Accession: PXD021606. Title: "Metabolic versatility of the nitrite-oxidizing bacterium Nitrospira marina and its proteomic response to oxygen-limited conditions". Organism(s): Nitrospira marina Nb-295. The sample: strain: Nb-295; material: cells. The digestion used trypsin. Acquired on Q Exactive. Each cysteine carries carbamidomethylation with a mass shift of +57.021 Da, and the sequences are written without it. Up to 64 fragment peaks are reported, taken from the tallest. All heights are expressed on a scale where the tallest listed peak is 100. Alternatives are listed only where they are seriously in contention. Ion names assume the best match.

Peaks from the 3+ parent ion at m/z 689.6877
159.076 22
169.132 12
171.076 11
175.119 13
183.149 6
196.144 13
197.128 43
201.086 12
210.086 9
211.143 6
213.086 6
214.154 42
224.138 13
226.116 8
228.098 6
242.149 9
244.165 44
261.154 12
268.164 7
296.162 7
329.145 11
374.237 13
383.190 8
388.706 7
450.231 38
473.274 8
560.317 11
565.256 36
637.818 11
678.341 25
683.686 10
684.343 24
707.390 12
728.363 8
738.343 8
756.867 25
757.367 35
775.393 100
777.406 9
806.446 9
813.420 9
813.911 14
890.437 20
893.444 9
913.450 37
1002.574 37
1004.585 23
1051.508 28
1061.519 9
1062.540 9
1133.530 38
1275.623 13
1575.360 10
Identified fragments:
775.393 → y7
214.154 → a2
450.231 → y4
913.450 → y17^2
565.256 → y5
757.367 → y14^2 isotope
678.341 → y6
756.867 → y14^2
175.119 → y1
1275.623 → b12-17
224.138 → b2-18
683.686 → precursor-18^3
242.149 → b2
728.363 → y13^2
268.164 → int(PAV)
296.162 → b3-17
Shortlist:
1) QLAELGIYPAVDPLDSTSR + a sodium ion in place of a proton (+21.982 Da) (site open) | 0.90
Measured neutral mass: 2066.041 Da